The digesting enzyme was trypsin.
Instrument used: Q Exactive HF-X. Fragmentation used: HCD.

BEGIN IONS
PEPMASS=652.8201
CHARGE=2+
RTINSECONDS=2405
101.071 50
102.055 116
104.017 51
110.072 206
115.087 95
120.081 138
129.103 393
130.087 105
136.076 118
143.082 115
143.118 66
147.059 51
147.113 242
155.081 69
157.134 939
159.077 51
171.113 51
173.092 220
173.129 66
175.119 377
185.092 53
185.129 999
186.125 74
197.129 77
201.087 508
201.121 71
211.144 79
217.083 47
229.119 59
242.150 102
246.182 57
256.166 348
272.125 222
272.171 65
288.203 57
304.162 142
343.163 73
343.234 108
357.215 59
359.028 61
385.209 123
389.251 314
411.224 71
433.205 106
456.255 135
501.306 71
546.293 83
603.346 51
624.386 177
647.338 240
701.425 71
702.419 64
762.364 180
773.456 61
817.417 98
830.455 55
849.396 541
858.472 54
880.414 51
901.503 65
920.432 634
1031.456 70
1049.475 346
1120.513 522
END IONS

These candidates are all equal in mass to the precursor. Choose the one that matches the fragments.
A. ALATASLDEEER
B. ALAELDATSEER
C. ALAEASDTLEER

ALAEASDTLEER, option C.

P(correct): 99%
Interpreted peaks: E immonium 102.055, a_2 157.134, int. AS 159.077, int. AE-CO 173.092, y_1 175.119, b_2 185.129, int. AE 201.087, int. DT 217.083, b_3 256.166, int. AEA 272.125, y_2 304.162, a_4 357.215, b_4 385.209, y_3 433.205, y_4 546.293, y_5 647.338, y_6 762.364, y_7 849.396, y_8 920.432, y_9 1049.475, y_10 1120.513